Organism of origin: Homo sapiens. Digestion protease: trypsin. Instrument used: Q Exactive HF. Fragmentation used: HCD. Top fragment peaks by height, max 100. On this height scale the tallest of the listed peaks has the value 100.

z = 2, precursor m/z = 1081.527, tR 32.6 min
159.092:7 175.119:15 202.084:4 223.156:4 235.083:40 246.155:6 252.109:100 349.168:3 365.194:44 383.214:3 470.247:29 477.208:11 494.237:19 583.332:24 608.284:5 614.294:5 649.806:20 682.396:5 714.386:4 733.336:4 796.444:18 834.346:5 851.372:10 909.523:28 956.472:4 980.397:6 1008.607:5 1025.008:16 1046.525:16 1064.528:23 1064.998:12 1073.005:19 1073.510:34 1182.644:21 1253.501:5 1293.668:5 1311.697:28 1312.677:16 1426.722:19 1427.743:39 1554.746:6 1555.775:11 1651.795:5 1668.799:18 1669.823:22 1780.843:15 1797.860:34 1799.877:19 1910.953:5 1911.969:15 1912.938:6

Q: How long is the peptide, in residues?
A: Its length is 18 residues.

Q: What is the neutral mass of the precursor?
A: The m/z less the proton mass (1.00728), all multiplied by 2, is 2161.039 Da.

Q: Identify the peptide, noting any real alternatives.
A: NHIENQDEC[+71.0371]VLNVISHAR 0.90

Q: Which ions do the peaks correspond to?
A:
175.119 → y1
246.155 → y2
383.214 → y3
470.247 → y4
583.332 → y5
682.396 → y6
796.444 → y7
909.523 → y8
1008.607 → y9
1182.644 → y10
1311.697 → y11
1426.722 → y12
1554.746 → y13
1668.799 → y14
1797.860 → y15
1910.953 → y16
252.109 → b2
365.194 → b3
494.237 → b4
608.284 → b5
851.372 → b7
980.397 → b8
1253.501 → b10
1293.668 → y11-H2O
1651.795 → y14-NH3
1780.843 → y15-NH3
235.083 → b2-NH3
477.208 → b4-NH3
834.346 → b7-NH3
1073.005 → precursor-NH3++
1073.510 → precursor-NH3++ iso1

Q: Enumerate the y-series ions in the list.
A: y1, y2, y3, y4, y5, y6, y7, y8, y9, y10, y11, y12, y13, y14, y15 and y16.

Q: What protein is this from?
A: Large ribosomal subunit protein mL37 (MRPL37, Q9BZE1), residues 145 to 162.

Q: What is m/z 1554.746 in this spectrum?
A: At m/z 1554.746 the ion is y13, which denotes the last 13 residues (QDECVLNVISHAR), charge 1+.